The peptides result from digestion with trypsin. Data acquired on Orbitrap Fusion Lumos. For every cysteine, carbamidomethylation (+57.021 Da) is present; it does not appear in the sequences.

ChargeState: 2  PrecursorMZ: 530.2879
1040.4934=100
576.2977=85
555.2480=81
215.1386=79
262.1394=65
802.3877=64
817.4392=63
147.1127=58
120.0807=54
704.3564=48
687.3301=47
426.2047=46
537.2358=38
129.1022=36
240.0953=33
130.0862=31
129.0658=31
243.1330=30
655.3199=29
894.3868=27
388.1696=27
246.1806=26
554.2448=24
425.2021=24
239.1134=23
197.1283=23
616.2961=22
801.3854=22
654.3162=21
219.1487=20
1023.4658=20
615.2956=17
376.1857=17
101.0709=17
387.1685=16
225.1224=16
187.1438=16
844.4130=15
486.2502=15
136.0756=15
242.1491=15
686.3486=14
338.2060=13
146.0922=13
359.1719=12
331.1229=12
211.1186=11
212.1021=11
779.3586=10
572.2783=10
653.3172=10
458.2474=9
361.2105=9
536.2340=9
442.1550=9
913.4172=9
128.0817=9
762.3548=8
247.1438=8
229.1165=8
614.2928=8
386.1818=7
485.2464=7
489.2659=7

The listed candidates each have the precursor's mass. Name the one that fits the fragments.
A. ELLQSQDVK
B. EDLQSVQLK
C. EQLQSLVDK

A fits best. Matches among the b and y ions: 8 for A, 1 for B and 3 for C.

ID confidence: 0.99
Assigned peaks:
mz,ion
576.2977,y5+
215.1386,a2+
817.4392,y7+
147.1127,y1+
704.3564,y6+
687.3301,y6-NH3+
129.1022,y1-H2O+
130.0862,y1-NH3+
243.1330,b2+
246.1806,y2+
101.0709,Imm-Q
225.1224,b2-H2O+
686.3486,y6-H2O+
338.2060,b3-H2O+
331.1229,int SQD
361.2105,y3+
489.2659,y4+